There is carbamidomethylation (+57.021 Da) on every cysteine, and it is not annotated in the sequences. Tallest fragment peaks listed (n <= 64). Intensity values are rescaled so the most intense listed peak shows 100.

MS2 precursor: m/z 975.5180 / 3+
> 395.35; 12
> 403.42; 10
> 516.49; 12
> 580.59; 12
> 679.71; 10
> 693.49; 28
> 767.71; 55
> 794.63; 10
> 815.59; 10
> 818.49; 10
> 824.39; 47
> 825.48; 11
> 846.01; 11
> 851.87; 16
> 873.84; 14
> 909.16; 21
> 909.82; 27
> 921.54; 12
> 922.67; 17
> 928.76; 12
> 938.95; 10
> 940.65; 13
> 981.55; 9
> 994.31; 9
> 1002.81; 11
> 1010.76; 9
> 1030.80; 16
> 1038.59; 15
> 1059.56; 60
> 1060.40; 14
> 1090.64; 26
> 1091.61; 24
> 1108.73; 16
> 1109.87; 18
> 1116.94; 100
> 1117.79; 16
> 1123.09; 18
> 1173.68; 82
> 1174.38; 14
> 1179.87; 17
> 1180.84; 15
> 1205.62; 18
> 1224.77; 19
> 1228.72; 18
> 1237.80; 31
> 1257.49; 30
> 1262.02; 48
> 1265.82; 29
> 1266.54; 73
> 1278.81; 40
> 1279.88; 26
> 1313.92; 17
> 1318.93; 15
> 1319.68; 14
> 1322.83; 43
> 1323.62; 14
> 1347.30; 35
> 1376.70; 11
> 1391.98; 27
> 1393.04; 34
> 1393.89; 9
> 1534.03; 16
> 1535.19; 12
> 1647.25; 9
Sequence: IQLEIYQYEEDILTVLGVLLSDTQ[+0.9840]K
Chance of being right: 20%
Close rivals: TKPTGVVKSAENFSSSVNPDDKPVVPPK - 10%
Explained peaks, assuming the first: 1116.94 [b(19)++], 1173.68 [y(11)], 1265.82 [b(22)-H2O++], 403.42 [y(7)++]

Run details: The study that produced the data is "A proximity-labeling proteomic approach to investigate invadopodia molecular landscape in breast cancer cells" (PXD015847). The origin of the sample is Homo sapiens. Sample details: strain: MDA-MB-231; material: cells; extract: avidin pulldown of biotinylated proteins. Digestion protease: trypsin. The data come from LTQ Orbitrap Velos. MS2 resolution: low (0.5 m/z tolerance).